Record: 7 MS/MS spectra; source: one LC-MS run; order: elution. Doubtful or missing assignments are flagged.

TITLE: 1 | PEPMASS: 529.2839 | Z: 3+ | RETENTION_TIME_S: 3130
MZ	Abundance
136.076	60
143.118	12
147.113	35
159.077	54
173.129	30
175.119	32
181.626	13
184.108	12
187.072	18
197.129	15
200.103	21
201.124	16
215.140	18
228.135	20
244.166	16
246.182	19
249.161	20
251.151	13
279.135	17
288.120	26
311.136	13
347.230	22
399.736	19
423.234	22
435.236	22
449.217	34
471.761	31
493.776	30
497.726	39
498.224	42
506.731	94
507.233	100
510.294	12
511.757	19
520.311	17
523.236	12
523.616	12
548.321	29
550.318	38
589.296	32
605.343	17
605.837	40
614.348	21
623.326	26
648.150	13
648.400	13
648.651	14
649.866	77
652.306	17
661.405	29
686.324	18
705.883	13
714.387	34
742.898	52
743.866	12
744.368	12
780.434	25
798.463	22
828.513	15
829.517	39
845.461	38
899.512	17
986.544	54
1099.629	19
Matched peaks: [(136.076, "imm Y"), (159.077, "b2"), (173.129, "internal-IS-CO"), (187.072, "internal-GE"), (200.103, "internal-AQ"), (201.124, "internal-IS"), (251.151, "internal-HL"), (279.135, "y2"), (288.120, "b3"), (399.736, "y6²⁺"), (435.236, "y3"), (493.776, "y8²⁺"), (548.321, "y4"), (550.318, "y9²⁺"), (605.343, "y10-H2O²⁺"), (605.837, "y10-NH3²⁺"), (614.348, "y10²⁺"), (649.866, "y11²⁺"), (661.405, "y5"), (714.387, "y12²⁺"), (742.898, "y13²⁺"), (798.463, "y6"), (899.512, "y7"), (986.544, "y8"), (1099.629, "y9")]
ID: TGEAQISTHLIRPY, 0.99
Calculated mass: 1584.8260 Da
Bonds covered: 12 of 13
Specificity: one end was not made by the enzyme

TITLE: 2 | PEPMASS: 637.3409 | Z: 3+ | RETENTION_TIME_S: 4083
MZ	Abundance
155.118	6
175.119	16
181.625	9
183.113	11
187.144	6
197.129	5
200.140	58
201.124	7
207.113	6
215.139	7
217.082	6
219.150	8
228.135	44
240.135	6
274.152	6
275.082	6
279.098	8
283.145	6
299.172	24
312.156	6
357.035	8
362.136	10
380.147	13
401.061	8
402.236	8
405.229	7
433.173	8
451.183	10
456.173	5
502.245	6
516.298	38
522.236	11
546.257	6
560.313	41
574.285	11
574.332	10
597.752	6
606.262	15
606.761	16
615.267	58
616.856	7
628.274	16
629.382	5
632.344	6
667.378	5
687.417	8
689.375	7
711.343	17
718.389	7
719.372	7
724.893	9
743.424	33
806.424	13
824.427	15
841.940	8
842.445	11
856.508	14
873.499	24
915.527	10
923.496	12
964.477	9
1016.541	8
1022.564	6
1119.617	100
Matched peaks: [(187.144, "internal-TL-CO"), (197.129, "internal-PV"), (200.140, "a2"), (215.139, "internal-TL"), (217.082, "internal-DT"), (228.135, "b2"), (279.098, "internal-YD"), (299.172, "b3"), (362.136, "internal-YDT-H2O"), (380.147, "internal-YDT"), (402.236, "y4"), (451.183, "internal-AYDT"), (560.313, "y11²⁺"), (574.285, "y6"), (616.856, "y12²⁺"), (667.378, "y13²⁺"), (711.343, "y7"), (724.893, "y14²⁺"), (806.424, "y15²⁺"), (824.427, "y8"), (841.940, "y16²⁺"), (842.445, "y16²⁺ iso1"), (923.496, "y9"), (1022.564, "y10"), (1119.617, "y11")]
ID: NLAYDTLPVVIHGN[+0.9840]GPTK, 0.95
Calculated mass: 1908.9945 Da
Bonds covered: 12 of 17

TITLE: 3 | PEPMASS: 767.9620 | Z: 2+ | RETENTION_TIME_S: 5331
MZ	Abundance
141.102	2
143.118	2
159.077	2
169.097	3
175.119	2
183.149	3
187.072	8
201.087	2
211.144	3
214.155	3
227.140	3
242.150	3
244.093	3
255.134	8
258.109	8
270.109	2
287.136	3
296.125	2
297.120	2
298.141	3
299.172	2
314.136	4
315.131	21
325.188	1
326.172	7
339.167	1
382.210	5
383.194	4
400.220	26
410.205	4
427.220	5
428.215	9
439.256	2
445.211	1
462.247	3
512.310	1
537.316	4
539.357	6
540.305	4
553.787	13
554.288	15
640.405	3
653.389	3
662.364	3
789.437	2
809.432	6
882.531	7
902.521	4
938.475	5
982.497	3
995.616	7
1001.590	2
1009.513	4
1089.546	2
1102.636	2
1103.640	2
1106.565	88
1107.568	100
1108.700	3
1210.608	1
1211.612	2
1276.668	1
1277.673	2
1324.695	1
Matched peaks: [(296.125, "b3-H2O"), (314.136, "b3"), (427.220, "b4"), (512.310, "a5"), (539.357, "y5"), (540.305, "b5"), (640.405, "y6"), (653.389, "b6"), (882.531, "y8"), (995.616, "y9"), (1108.700, "y10")]
ID: PSELLLLETPPVVK, 0.80

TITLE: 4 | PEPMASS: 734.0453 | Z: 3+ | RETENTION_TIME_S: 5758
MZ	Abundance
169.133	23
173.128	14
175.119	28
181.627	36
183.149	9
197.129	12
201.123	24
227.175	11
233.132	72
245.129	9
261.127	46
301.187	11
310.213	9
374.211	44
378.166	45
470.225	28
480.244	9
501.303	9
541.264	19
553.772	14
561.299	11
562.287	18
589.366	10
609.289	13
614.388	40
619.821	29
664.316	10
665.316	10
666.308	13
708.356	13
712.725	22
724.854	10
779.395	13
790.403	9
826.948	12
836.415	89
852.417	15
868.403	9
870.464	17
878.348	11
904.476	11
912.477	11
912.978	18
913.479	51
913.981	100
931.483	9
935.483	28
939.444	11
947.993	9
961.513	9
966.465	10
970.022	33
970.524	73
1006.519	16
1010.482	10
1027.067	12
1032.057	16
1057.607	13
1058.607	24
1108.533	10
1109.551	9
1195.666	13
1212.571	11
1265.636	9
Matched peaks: [(480.244, "y4"), (609.289, "y5"), (708.356, "y6"), (779.395, "y7"), (836.415, "y8"), (935.483, "y9"), (1006.519, "y10"), (1265.636, "b13")]
ID: LAPITNDPTEAAAVGAVEAS[+27.9949]FK, 0.35

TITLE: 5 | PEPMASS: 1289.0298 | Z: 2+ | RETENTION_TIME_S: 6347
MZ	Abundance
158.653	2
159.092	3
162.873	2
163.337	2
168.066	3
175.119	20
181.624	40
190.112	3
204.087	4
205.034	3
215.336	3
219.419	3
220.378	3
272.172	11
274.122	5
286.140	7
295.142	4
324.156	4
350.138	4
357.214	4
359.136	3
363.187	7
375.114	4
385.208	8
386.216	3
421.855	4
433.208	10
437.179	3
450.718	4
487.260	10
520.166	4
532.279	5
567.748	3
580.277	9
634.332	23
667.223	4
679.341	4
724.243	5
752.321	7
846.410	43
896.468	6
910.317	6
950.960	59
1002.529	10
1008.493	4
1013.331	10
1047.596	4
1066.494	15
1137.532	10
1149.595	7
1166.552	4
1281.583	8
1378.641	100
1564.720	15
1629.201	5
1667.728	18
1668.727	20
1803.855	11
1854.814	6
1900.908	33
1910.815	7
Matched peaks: [(159.092, "imm W"), (175.119, "y1"), (272.172, "y2"), (350.138, "internal-YEG"), (375.114, "b4"), (386.216, "y3"), (487.260, "y4"), (520.166, "b5-H2O"), (634.332, "y5"), (667.223, "b6"), (724.243, "b7"), (846.410, "y7"), (910.317, "b8"), (1013.331, "b9"), (1066.494, "y9"), (1137.532, "y10"), (1281.583, "y12"), (1378.641, "y13"), (1564.720, "y14"), (1667.728, "y15"), (1668.727, "y15 iso1"), (1910.815, "y17")]
ID: DGSDYEGWCWPGSAGYPDFTNPR, 0.99
Calculated mass: 2576.0339 Da
Bonds covered: 15 of 22

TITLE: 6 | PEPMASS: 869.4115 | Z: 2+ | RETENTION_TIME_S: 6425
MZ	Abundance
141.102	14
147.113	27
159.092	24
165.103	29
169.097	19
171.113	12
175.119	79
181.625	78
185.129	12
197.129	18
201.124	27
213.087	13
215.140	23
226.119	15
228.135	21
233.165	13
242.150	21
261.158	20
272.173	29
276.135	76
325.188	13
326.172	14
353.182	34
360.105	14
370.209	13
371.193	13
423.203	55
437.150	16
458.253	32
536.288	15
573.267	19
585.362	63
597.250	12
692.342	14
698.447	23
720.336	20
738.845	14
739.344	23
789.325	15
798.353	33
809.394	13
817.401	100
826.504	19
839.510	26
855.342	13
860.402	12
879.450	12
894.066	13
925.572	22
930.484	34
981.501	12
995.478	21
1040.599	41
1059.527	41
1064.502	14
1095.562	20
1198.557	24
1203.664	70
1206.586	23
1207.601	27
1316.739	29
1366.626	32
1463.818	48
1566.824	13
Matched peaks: [(159.092, "imm W"), (175.119, "y1"), (215.140, "a2"), (272.173, "y2"), (353.182, "b3-H2O"), (371.193, "b3"), (437.150, "internal-C[+57.0215]FE"), (458.253, "y3"), (738.845, "y11-H2O²⁺"), (739.344, "y11-H2O²⁺ iso1"), (789.325, "b6-H2O"), (817.401, "y6"), (860.402, "parent-NH3²⁺"), (930.484, "y7"), (1059.527, "y8"), (1206.586, "y9"), (1366.626, "y10")]
ID: ELQC[+57.0215]FELPFDWPR as its M+1 isotope, 0.99
Calculated mass: 1735.8028 Da
Bonds covered: 8 of 12

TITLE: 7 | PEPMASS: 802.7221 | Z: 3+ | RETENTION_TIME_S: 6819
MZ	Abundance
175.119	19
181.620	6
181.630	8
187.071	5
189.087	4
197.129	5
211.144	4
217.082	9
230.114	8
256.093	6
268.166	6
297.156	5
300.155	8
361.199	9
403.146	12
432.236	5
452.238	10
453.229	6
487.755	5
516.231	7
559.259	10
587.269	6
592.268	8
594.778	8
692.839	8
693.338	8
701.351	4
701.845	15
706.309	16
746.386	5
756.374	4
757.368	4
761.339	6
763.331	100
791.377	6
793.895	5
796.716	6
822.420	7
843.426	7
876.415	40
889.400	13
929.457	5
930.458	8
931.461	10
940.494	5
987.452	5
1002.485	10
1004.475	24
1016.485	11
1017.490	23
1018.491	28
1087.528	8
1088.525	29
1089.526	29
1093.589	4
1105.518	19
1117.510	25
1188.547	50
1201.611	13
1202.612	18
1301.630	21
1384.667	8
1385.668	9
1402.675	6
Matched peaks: [(175.119, "y1"), (187.071, "internal-DA"), (230.114, "internal-TQ"), (297.156, "internal-PAQ"), (300.155, "internal-ALD"), (361.199, "y2"), (432.236, "y3"), (559.259, "b11²⁺"), (592.268, "y4"), (594.778, "b12²⁺"), (692.839, "b14-H2O²⁺"), (693.338, "b14-H2O²⁺ iso1"), (701.845, "b14²⁺"), (706.309, "y5"), (761.339, "b7"), (763.331, "y6"), (796.716, "parent-H2O³⁺"), (822.420, "b16²⁺"), (876.415, "y7"), (889.400, "b9"), (987.452, "y8-NH3"), (1002.485, "b10"), (1004.475, "y8"), (1105.518, "y9"), (1117.510, "b11"), (1188.547, "b12"), (1301.630, "b13"), (1384.667, "b14-H2O"), (1385.668, "b14-H2O iso1"), (1402.675, "b14")]
ID: C[+39.9949]APAQLHGALDALTQLGNC[+57.0215]AWR, 0.65

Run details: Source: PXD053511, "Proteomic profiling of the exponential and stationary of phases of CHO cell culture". The biological source of the sample is Cricetulus griseus. A non-antibody-producing CHO-K1GS cell line was grown in shake flasks to compare the proteome of exponential and stationary growth phases. Cells were harvested at 96 h (exponential, n = 4 flasks) and at 168 h (stationary, n = 4 flasks) after seeding. Recorded for this sample: strain: CHO-K1GS (non-antibody producing); material: cell pellet; medium: CD FortiCHO with 4 mM L-glutamine; treatment: cycloheximide before harvest; dose: 100 µg/ml for 5 min; time: 96 h (exponential phase). Proteins were digested with trypsin. Instrument = Orbitrap Eclipse; fragmentation = HCD.